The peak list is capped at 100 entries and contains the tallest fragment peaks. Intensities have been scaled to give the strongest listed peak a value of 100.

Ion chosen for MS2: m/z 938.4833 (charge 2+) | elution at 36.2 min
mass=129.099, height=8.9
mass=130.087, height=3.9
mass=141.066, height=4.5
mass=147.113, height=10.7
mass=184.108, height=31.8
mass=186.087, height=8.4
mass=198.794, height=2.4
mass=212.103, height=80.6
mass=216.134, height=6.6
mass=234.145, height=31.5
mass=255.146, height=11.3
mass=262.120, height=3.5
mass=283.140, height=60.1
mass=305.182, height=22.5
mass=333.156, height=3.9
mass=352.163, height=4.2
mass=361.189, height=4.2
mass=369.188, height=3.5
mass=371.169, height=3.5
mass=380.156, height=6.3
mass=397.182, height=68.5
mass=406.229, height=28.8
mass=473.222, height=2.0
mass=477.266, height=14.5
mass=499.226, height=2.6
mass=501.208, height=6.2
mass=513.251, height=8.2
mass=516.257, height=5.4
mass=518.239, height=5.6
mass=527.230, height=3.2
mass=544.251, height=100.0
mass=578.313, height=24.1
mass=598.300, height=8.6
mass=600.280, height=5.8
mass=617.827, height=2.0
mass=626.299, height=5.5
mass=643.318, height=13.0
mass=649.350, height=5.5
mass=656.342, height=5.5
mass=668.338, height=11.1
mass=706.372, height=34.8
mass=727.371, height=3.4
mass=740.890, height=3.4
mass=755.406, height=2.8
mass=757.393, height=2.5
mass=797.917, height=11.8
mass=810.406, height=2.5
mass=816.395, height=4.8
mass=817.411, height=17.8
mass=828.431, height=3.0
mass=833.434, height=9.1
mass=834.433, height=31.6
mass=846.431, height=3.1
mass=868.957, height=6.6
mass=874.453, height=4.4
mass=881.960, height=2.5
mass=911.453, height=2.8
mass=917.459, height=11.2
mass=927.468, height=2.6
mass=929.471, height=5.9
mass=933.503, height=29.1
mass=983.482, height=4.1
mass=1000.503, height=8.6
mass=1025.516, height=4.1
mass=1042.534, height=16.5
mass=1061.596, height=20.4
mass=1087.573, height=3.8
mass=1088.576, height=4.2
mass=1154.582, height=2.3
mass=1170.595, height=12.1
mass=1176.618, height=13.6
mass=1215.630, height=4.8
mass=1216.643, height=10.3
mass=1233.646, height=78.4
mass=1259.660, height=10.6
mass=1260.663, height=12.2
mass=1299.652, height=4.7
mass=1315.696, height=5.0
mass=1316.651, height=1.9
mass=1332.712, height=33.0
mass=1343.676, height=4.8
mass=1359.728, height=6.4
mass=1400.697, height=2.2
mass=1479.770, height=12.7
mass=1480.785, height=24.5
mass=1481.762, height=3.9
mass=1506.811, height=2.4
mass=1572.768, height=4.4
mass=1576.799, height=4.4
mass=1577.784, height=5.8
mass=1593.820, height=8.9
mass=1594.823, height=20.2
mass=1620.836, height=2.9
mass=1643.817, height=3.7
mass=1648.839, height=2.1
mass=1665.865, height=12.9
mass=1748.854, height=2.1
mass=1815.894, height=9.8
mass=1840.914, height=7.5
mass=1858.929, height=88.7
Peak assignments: 147.113 = y1, 234.145 = y2, 305.182 = y3, 406.229 = y4, 477.266 = y5, 578.313 = y6, 649.350 = y7, 706.372 = y8, 834.433 = y9, 933.503 = y10, 1061.596 = y11, 1176.618 = y12, 1233.646 = y13, 1332.712 = y14, 1479.770 = y15, 1593.820 = y16, 141.066 = b1, 212.103 = b2, 283.140 = b3, 397.182 = b4, 544.251 = b5, 643.318 = b6, 1042.534 = b10, 1170.595 = b11, 130.087 = y1-NH3, 216.134 = y2-H2O, 817.411 = y9-NH3, 1215.630 = y13-H2O, 1315.696 = y14-NH3, 1576.799 = y16-NH3, 380.156 = b4-NH3, 527.230 = b5-NH3, 626.299 = b6-NH3, 513.251 = b10-NH3++, 184.108 = a2, 255.146 = a3, 369.188 = a4, 516.257 = a5, 929.471 = precursor-H2O++, 186.087 = int(AN), 262.120 = int(NF), 333.156 = int(ANF), 361.189 = int(NFV)
Assignment: [+26.0157]-NAANFVGDKVQGATATASK 90%
Calculated mass: 1874.9486 Da
Error: +1.8 ppm
Bond coverage: 18 of 18
Residues whose order the peaks leave open: none

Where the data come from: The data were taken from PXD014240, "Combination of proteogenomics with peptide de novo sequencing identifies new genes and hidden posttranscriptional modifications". Derived from Sordaria macrospora. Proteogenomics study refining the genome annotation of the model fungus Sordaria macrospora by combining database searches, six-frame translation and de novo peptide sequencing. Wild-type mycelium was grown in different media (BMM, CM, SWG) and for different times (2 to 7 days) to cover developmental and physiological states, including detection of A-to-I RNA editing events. Mycelium ground in liquid nitrogen, buffer extraction, ethanol precipitation, trypsin or GluC digestion; fractionated peptides on Ultimate 3000 nanoLC with Q Exactive HF, or unfractionated on Orbitrap Fusion Lumos for label-free quantification and PRM; PEAKS searches. Conditions of this sample: strain: R19027 (wild type); genotype: wild type; genome: PRJNA391581; material: mycelium; time: 7 days; medium: BMM liquid medium; method: trypsin digestion, pH 8. Digest: trypsin.